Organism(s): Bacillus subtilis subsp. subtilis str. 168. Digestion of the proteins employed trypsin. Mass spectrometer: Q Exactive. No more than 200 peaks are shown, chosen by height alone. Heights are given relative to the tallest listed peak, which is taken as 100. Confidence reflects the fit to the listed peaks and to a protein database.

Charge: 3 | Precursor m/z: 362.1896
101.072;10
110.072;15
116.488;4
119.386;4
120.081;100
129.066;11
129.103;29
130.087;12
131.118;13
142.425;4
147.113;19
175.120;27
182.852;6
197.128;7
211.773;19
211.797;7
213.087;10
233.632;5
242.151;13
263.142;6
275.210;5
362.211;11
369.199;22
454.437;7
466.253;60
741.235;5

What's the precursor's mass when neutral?
1083.547 Da = 3 × (m/z − 1.00728).

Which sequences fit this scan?
IQETFPGHR
Estimated confidence: very strong, 98%
Not ruled out: none in contention

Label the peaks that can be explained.
101.072 (Imm-Q) | 110.072 (Imm-H) | 120.081 (Imm-F) | 175.120 (y1) | 233.632 (y4^2) | 242.151 (b2) | 369.199 (y3) | 466.253 (y4)

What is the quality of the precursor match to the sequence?
Computed m/z 362.1893, giving +0.8 ppm error.

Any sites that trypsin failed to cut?
Zero missed sites.